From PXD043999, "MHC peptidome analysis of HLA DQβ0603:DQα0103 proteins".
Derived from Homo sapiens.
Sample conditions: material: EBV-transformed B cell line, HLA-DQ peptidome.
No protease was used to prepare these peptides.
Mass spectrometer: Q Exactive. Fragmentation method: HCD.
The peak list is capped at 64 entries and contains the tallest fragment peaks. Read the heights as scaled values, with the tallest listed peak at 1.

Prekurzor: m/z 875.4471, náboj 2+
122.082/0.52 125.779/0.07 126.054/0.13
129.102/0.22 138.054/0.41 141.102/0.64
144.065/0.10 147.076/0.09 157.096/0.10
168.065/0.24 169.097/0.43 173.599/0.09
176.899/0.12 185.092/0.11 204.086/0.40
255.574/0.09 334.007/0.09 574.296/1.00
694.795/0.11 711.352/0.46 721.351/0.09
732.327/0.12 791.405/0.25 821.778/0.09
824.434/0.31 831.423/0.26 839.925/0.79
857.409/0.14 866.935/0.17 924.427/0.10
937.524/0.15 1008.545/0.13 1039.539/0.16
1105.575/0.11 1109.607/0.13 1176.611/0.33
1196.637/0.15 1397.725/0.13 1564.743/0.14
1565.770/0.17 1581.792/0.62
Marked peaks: y5 = 574.296, y16(2+) = 839.925, a2 = 141.102, y15 = 1581.792, y6 = 711.352, b2 = 169.097, b12 = 1176.611, y7 = 824.434, y16-NH3(2+) = 831.423, y15(2+) = 791.405, precursor-NH3(2+) = 866.935, b11 = 1039.539, y8 = 937.524, y11 = 1196.637, y15-NH3 = 1564.743, y10 = 1109.607, y9 = 1008.545, y13 = 1397.725, int. PS = 185.092, int. PS-CO = 157.096, y1 = 147.076
Top candidate: APPSSNSTAILHPSSRQ
Match confidence: firm, 99%
Alternatives: nothing close
Elemental formula: C73H120N24O26
Calculated mass: 1748.8806 Da
Share of listed intensity explained: 66%
Bonds covered: 11 of 16
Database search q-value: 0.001
Organism: Homo sapiens
Precursor neutral mass: 1748.880 Da
Order taken from the database: P3-S4, S5-N6, P13-R16